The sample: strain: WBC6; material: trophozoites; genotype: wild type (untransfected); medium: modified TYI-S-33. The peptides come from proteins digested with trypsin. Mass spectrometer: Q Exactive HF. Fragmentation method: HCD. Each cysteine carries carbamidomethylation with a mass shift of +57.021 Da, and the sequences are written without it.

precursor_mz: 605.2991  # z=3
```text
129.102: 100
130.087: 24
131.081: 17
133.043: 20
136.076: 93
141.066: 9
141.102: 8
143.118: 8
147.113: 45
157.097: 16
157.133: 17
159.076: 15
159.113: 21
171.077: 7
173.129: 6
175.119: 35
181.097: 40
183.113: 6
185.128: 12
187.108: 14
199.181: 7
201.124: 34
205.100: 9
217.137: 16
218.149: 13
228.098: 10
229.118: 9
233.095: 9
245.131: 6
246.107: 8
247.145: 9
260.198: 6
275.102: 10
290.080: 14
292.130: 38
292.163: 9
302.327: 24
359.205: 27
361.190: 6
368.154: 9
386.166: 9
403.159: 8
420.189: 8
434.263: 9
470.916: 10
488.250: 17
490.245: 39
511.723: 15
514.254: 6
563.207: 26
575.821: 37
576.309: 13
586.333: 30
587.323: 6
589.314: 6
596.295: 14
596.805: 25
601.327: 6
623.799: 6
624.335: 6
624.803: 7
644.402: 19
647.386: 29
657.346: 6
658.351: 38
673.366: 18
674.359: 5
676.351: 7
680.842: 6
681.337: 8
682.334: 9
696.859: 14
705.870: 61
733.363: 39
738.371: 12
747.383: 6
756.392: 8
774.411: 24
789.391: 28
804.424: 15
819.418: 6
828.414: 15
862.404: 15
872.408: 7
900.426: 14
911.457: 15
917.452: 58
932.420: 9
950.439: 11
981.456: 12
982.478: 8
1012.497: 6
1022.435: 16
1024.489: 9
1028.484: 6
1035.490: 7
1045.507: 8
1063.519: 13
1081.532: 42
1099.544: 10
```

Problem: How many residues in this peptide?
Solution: Residue count: 19.

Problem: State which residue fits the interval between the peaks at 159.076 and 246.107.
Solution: The difference is 87.031, which corresponds to serine (S), residue mass 87.032.

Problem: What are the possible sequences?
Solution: GTSGTPTLSTHTSPGISGR 0.90

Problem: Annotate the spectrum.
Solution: 131.081 [a(2)], 141.066 [b(2)-18], 159.076 [b(2)], 175.119 [y(1)], 228.098 [b(3)-18], 246.107 [b(3)], 386.166 [b(5)-18], 586.333 [y(6)], 657.346 [y(13)^2], 673.366 [y(7)], 696.859 [y(14)-18^2], 705.870 [y(14)^2], 747.383 [y(15)-18^2], 756.392 [y(15)^2], 774.411 [y(8)], 819.418 [y(17)-18^2], 828.414 [y(17)^2], 911.457 [y(9)], 1081.532 [y(11)-18], 1099.544 [y(11)]